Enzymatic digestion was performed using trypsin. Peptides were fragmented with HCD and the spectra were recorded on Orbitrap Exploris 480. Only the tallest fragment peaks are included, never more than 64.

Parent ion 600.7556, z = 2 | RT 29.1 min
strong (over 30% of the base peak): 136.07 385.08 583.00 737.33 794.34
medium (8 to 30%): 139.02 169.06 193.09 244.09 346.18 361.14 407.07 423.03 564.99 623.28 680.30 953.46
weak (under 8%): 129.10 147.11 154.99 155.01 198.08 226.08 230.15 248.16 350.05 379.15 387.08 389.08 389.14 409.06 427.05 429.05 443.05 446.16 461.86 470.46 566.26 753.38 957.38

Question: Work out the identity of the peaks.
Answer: {"y4": 346.18, "y6": 566.26, "y7": 623.28, "y8": 680.30, "y9": 737.33, "y10": 794.34, "b3": 244.09, "b2-H2O": 169.06, "b3-H2O": 226.08, "b4-H2O": 389.14, "b5-H2O": 446.16, "Y immonium": 136.07}

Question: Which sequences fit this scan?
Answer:
* EGGYGGGGGYGGGR (very high)

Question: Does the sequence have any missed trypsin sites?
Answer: No missed cleavages.

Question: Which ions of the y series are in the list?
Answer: y4, y6, y7, y8, y9 and y10.

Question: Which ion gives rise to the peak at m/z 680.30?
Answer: At m/z 680.30: y8, corresponding to the last 8 residues (GGGYGGGR), charge 1+.